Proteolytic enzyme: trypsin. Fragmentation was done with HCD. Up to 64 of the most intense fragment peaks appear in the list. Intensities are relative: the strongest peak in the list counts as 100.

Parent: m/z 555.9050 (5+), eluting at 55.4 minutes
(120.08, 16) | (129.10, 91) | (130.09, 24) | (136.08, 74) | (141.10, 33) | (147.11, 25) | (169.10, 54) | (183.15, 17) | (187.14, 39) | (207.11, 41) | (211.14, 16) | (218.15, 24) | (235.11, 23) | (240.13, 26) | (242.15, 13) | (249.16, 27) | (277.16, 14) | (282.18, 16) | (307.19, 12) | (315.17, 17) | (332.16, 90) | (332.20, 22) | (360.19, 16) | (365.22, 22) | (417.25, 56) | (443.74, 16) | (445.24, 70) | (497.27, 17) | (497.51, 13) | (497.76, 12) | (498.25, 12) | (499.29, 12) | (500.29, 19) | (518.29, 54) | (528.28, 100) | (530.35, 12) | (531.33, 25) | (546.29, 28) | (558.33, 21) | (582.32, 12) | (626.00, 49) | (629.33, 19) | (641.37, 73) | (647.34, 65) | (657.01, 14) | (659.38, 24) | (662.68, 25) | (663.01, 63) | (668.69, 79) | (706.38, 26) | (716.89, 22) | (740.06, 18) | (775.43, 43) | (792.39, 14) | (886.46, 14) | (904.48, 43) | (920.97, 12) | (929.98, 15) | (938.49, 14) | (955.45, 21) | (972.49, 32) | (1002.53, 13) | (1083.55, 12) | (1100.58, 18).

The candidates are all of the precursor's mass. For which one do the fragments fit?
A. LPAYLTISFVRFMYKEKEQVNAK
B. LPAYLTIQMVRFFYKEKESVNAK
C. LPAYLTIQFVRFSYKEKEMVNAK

Candidate B: LPAYLTIQMVRFFYKEKESVNAK. The number of matched b and y ions is 12 for A, 20 for B and 14 for C.

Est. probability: 0.99
Assignments:
Imm-F: 120.08
y1-H2O+: 129.10
y1-NH3+: 130.09
Imm-Y: 136.08
internal PA-CO: 141.10
y1+: 147.11
internal PA: 169.10
a2+: 183.15
internal AY-CO: 207.11
b2+: 211.14
y2+: 218.15
internal AY: 235.11
internal IQ: 242.15
internal YL-CO: 249.16
internal YL: 277.16
b3+: 282.18
y3-NH3+: 315.17
internal PAY: 332.16
y3+: 332.20
a4+: 417.25
y8-H2O++: 443.74
b4+: 445.24
y12+++: 497.27
y5-H2O+: 500.29
y5+: 518.29
internal PAYLT: 546.29
b5+: 558.33
y14+++: 582.32
y15+++: 626.00
y6-H2O+: 629.33
b6-H2O+: 641.37
y6+: 647.34
b6+: 659.38
y16+++: 668.69
y17+++: 706.38
y18+++: 740.06
y7+: 775.43
y8-H2O+: 886.46
y8+: 904.48
y15-NH3++: 929.98
y15++: 938.49
y16++: 1002.53
y18-H2O++: 1100.58